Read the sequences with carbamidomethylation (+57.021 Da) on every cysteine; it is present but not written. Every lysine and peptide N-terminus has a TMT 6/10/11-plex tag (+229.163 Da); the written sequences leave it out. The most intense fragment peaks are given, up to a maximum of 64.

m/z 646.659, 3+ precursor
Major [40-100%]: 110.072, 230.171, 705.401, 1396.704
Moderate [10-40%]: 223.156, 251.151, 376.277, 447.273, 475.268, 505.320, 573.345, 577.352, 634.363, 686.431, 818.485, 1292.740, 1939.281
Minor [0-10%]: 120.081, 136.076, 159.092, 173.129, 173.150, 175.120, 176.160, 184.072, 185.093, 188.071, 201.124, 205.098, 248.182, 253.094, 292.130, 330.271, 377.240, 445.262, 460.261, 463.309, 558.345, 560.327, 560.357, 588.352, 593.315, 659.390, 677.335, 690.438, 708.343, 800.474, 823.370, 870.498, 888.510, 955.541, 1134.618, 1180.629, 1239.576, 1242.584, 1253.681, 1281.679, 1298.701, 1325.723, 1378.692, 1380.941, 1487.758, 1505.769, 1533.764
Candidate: FTDDDKTDHLSW, probability 99%
Mods: only the fixed ones | Molecular formula: C81[13C]8H130N18[15N]2O28 | Matched intensity: 44% | Backbone bonds with an ion: 10 of 11 | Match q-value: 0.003 | Protein: Rho GDP-dissociation inhibitor 1 (ARHGDIA, P52565) | Measured neutral mass: 1936.955 Da | Termini: one end was not made by the enzyme
Assignments:
110.072 → imm H
120.081 → imm F
159.092 → imm W
205.098 → y1
230.171 → whole tag
292.130 → y2
377.240 → b1
593.315 → b3
708.343 → b4
823.370 → b5
1180.629 → b6
1253.681 → a7
1281.679 → b7
1378.692 → b8-H2O
1396.704 → b8
1505.769 → a9
1533.764 → b9

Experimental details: Organism of origin: Homo sapiens. The sample: strain: iPSC line with NKX2-1 GFP and SFTPC tdTomato reporters; material: iPSC-derived alveolar epithelial type 2 cells; genotype: doxycycline-inducible KRAS G12D in AAVS1; extract: whole proteome; tmt mix: doxycycline vs vehicle. Enzyme: trypsin. Instrument for these spectra: Q Exactive HF-X. Where isotope peaks gave a fragment's charge, it was converted to its singly charged m/z.